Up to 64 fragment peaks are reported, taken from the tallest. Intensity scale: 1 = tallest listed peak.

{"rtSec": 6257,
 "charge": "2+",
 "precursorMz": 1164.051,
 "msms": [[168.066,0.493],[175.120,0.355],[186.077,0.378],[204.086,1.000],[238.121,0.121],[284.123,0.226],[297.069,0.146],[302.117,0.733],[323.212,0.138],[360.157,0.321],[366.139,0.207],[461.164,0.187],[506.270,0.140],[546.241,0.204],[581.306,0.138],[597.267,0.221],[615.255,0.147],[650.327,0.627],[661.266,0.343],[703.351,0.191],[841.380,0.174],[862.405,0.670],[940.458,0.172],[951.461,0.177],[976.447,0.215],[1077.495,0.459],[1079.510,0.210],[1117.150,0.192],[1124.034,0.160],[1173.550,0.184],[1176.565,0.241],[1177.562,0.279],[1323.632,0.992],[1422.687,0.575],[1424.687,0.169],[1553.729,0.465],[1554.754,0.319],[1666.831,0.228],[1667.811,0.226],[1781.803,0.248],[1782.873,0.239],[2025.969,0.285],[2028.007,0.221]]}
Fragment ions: 175.12: y1 +R, 506.27: y4 +PAY, 650.33: y6 +GS, 862.41: y8 +PD, 976.45: y9 +N, 1077.50: y10 +T, 1176.57: y11 +V, 1323.63: y12 +F, 1422.69: y13 +V, 1553.73: y14 +M, 1666.83: y15 +L, 2025.97: y18 +PFD, 302.12: b3 +PGM[Oxidation], 546.24: b5 +PF, 661.27: b6 +D, 238.12: b3-CH4SO, 597.27: b6-CH4SO, 940.46: b9-CH4SO, 360.16: int PFD, 703.35: int PFDLMV, 1177.56: y11 isotope
Proposed peptide: PGM[Oxidation]PFDLMVFVTNPDGSPAYR
Probability correct: 0.60
Competing matches: P[Oxidation]GMPFDLMVFVTNPDGSPAYR [0.35]
Same sequence; the site is what is uncertain.
Taxon: Homo sapiens
Observed mass: 2326.087 Da

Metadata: Organism(s): Homo sapiens. Sample conditions: material: wound fluid; clinical group: fingertip amputation wound; treatment: silicone finger cap. Proteolysis: trypsin. Mass spectrometer: Q Exactive HF.